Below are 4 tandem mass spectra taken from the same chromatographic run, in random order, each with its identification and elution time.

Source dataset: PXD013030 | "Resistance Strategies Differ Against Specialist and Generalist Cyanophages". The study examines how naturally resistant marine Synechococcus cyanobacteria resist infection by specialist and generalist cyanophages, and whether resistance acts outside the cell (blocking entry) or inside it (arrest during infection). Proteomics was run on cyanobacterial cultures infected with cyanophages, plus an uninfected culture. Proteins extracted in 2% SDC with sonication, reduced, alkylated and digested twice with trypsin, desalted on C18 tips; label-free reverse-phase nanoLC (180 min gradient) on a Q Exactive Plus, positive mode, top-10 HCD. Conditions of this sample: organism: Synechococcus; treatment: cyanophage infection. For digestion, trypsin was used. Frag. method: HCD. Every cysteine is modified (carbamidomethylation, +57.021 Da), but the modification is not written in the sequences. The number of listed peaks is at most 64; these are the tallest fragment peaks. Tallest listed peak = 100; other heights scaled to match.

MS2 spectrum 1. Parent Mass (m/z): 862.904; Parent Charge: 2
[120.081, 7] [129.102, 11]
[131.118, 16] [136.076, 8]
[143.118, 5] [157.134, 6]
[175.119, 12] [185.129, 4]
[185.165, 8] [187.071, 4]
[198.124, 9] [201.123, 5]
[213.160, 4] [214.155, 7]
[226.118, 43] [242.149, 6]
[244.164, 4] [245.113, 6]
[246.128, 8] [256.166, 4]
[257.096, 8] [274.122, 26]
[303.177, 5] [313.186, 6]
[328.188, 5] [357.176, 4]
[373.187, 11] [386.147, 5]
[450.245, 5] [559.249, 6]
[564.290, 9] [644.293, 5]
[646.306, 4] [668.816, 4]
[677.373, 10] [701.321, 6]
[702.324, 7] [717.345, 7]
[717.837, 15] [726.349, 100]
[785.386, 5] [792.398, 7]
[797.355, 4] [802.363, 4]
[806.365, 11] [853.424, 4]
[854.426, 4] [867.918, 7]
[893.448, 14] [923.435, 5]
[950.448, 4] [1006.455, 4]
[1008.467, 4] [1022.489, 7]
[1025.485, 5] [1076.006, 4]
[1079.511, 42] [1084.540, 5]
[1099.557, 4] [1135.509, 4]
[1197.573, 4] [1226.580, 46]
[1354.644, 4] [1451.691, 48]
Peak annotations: y1+ +R at 175.119; y2+ +Q at 303.177; y3+ +F at 450.245; y4+ +N at 564.290; y5+ +I at 677.373; y6+ +D at 792.398; y7+ +T at 893.448; y8+ +E at 1022.489; y9+ +G at 1079.511; y10+ +F at 1226.580; y11+ +Q at 1354.644; y12+ +P at 1451.691; y12++ at 726.349; y13++ +C at 806.365; b2+ +IC at 274.122; b5+ +PQF at 646.306; y11-H2O++ at 668.816; y12-H2O++ at 717.345; y12-NH3++ at 717.837; y13-H2O++ at 797.355; a2+ at 246.128; internal GE at 187.071; internal PQ-CO at 198.124; internal PQ at 226.118; internal PQF at 373.187; internal CPQ at 386.147; internal PQFGE at 559.249; imm(F) at 120.081
Plausible peptides:
1. ICPQFGETDINFQR (prob. 0.99)
RT: 154.0 min

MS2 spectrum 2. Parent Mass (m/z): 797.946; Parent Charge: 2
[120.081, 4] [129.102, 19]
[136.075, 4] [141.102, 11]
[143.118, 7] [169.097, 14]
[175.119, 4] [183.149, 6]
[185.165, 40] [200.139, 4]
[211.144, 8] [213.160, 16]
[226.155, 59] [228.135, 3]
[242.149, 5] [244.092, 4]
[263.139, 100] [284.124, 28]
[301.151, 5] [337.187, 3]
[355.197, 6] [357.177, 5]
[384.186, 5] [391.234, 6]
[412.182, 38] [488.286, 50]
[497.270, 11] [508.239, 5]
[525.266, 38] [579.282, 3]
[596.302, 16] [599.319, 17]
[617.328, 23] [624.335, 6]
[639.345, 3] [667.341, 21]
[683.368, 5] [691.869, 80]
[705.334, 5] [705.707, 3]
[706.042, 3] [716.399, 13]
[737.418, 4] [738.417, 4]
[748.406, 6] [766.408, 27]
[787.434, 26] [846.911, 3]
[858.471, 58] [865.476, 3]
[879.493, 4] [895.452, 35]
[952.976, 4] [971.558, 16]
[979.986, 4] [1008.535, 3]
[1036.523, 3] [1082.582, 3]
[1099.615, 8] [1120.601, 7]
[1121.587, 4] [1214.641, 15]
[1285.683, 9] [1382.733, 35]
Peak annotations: y2+ +PF at 263.139; y3+ +K at 391.234; y4+ +P at 488.286; y5+ +E at 617.328; y6+ +V at 716.399; y7+ +A at 787.434; y8+ +A at 858.471; y9+ +I at 971.558; y10+ +Q at 1099.615; y11+ +D at 1214.641; y12+ +A at 1285.683; y13+ +P at 1382.733; y13++ at 691.869; y14++ +L at 748.406; b2+ +VL at 213.160; b6+ at 624.335; b7+ +I at 737.418; b9+ +AA at 879.493; y5-H2O+ at 599.319; y10-NH3+ at 1082.582; a2+ at 185.165; internal PA-CO at 141.102; internal PA at 169.097; internal LP-CO at 183.149; internal LP at 211.144; internal PK at 226.155; internal QI at 242.149; internal DQ at 244.092; internal PAD at 284.124; internal EPK-H2O at 337.187; internal EPK at 355.197; internal DQI at 357.177; internal PADQ at 412.182; internal PADQI at 525.266; internal PADQIA at 596.302; imm(F) at 120.081
Plausible peptides:
1. VLPADQIAAVEPKPF (prob. 0.99)
RT: 172.8 min

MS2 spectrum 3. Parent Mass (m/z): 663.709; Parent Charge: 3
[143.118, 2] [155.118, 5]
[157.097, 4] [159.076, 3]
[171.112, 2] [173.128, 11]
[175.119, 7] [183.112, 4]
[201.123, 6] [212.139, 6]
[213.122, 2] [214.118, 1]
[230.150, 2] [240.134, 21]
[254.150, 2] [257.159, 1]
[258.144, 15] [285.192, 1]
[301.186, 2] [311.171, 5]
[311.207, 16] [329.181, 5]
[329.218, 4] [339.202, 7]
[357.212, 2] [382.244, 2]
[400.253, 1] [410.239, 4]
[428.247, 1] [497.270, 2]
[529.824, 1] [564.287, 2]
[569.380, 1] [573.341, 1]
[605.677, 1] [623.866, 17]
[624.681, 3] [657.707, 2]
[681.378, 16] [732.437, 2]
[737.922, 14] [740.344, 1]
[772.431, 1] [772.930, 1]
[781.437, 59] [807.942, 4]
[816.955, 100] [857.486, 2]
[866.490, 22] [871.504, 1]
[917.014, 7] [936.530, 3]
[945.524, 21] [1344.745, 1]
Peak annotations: y1+ +R at 175.119; y5+ at 569.380; y5++ at 285.192; y6+ +Y at 732.437; y9++ +GIR at 529.824; y10++ +S at 573.341; y11++ +T at 623.866; y12++ +D at 681.378; y13++ +I at 737.922; y14++ +S at 781.437; y15++ +A at 816.955; y16++ +V at 866.490; y17++ +T at 917.014; y18++ +G at 945.524; b2+ +VG at 157.097; b3+ +T at 258.144; b4+ +V at 357.212; b5+ +A at 428.247; y2-NH3+ at 257.159; y14-H2O++ at 772.431; y14-NH3++ at 772.930; y16-H2O++ at 857.486; b3-H2O+ at 240.134; b4-H2O+ at 339.202; b5-H2O+ at 410.239; b6-H2O+ at 497.270; a3+ at 230.150; a4+ at 329.218; a5+ at 400.253; parent-H2O+++ at 657.707; internal VA-CO at 143.118; internal GT at 159.076; internal VA at 171.112; internal TV-CO at 173.128; internal TV-H2O at 183.112; internal TV at 201.123; internal GTVA at 329.181
Plausible peptides:
1. VGTVASIDTSGIRYPVVVR (prob. 0.99)
RT: 157.1 min

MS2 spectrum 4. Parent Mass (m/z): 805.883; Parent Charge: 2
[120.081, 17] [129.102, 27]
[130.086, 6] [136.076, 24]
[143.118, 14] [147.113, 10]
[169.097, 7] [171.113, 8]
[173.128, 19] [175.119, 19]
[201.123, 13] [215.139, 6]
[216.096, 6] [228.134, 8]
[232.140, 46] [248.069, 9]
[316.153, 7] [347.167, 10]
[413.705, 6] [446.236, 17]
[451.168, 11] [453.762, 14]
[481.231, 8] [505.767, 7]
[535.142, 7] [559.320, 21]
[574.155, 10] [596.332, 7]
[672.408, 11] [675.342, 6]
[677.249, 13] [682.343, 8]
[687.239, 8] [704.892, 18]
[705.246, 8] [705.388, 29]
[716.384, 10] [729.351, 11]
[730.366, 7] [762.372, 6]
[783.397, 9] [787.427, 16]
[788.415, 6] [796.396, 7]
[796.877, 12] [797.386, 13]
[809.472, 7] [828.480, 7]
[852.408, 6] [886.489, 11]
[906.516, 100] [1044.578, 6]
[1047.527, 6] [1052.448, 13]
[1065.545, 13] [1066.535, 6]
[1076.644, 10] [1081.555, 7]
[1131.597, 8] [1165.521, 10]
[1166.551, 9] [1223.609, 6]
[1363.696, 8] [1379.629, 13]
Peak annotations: y1+ +R at 175.119; y2+ +G at 232.140; y3+ +D at 347.167; y4+ +V at 446.236; y5+ +I at 559.320; y6+ +L at 672.408; y7+ +H at 809.472; y8+ +P at 906.516; y8++ at 453.762; y11++ +DGL at 596.332; y13+ +GD at 1363.696; y13++ at 682.343; y14++ +C at 762.372; b2+ +SC at 248.069; b5+ +GDD at 535.142; b7+ +GL at 705.246; b10+ +PHL at 1052.448; b11+ +I at 1165.521; b13+ +VD at 1379.629; b6-H2O+ at 574.155; b7-H2O+ at 687.239; parent-H2O++ at 796.877; internal GL-CO at 143.118; internal GL at 171.113
Plausible peptides:
1. SCGDDGLPHLIVDGR (prob. 0.99)
RT: 140.7 min